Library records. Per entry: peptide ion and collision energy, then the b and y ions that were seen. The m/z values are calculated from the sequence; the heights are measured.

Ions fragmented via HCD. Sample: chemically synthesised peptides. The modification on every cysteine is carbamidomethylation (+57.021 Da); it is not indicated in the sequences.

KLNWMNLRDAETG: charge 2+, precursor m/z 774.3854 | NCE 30
177.087 340 y2
242.186 340 b2
356.229 245 b3
528.792 75 b8(2+)
542.309 132 b4
586.306 283 b9(2+)
621.824 170 b10(2+)
648.295 245 y6
673.349 113 b5
686.346 698 b11(2+)
736.869 302 b12(2+)
761.379 226 y7
787.392 38 b6
875.422 660 y8
900.476 38 b7
1006.462 943 y9
1056.577 38 b8
1171.604 38 b9
1192.542 679 y10
1242.641 38 b10
1306.584 999 y11
1371.684 38 b11
1419.669 245 y12

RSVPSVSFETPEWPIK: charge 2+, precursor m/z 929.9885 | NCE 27
147.113 212 y1
260.197 82 y2
343.209 94 b3
357.250 999 y3
543.329 447 y4
545.780 82 b10(2+)
626.362 106 b6
658.828 47 b12(2+)
713.394 71 b7
751.867 118 b13(2+)
769.424 247 y6
800.394 188 b14(2+)
860.462 35 b8
870.472 129 y7
989.505 165 b9
1090.553 400 b10
1233.615 82 y10
1316.648 999 b12
1502.727 976 b13
1516.768 118 y13
1712.864 106 b15

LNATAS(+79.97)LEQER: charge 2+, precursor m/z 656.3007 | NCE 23
175.119 160 y1
228.134 999 b2
299.171 609 b3
304.162 160 y2
400.219 240 b4
432.220 290 y3
471.256 160 b5
507.219 80 y8(2+)
542.737 290 y9(2+)
561.263 370 y4
599.759 310 y10(2+)
674.347 180 y5
841.345 470 y6
880.381 50 b8
912.382 519 y7
1013.430 659 y8
1084.467 669 y9
1198.510 60 y10

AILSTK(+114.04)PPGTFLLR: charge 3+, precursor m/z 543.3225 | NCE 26
175.119 20 y1
185.128 400 b2
274.681 10 y4(2+)
288.203 20 y2
298.213 110 b3
325.205 10 y5(2+)
385.245 30 b4
401.287 40 y3
402.242 30 y7(2+)
450.769 470 y8(2+)
548.355 50 y4
571.838 220 y9(2+)
622.362 140 y10(2+)
649.403 60 y5
665.878 270 y11(2+)
706.425 80 y6
722.420 539 y12(2+)
728.430 80 b6
803.477 220 y7
825.483 10 b7
900.530 999 y8

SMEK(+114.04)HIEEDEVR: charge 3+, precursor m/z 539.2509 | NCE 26
175.119 30 y1
219.080 160 b2
274.187 140 y2
348.122 30 b3
364.163 30 b5(2+)
403.230 50 y3
420.705 40 b6(2+)
445.217 50 y7(2+)
485.227 70 b7(2+)
513.746 130 y8(2+)
518.257 90 y4
549.748 30 b8(2+)
607.261 40 b9(2+)
634.815 280 y9(2+)
647.299 160 y5
671.783 50 b10(2+)
699.336 999 y10(2+)
727.319 80 b5
764.857 130 y11(2+)
776.342 200 y6
840.403 10 b6
889.426 50 y7
1026.485 50 y8